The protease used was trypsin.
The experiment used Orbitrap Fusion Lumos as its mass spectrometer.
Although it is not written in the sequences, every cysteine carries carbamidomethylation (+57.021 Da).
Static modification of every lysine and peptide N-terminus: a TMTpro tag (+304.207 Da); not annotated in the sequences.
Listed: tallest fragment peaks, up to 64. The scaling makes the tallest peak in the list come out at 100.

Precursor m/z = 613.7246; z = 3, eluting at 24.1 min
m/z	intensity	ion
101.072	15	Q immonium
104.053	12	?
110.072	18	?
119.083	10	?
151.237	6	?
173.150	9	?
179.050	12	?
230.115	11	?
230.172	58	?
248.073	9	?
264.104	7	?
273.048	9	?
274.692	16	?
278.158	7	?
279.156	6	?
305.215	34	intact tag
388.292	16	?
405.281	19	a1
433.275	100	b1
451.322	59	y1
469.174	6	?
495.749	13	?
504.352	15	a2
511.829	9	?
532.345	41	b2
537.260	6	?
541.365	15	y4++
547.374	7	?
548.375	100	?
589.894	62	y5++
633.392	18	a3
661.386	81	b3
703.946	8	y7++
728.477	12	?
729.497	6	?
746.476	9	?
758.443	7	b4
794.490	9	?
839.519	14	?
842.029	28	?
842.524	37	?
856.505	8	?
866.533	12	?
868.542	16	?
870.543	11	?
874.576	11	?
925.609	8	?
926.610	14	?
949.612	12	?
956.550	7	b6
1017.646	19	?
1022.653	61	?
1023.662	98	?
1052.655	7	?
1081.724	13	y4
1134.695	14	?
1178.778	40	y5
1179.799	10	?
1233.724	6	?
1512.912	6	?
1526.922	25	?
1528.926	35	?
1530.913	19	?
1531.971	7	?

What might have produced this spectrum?
QVEPPTKK (firm, 99%)

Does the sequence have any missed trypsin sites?
The peptide has 1, after K7.

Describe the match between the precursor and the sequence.
Calculated m/z: 613.7222; error: +3.9 ppm.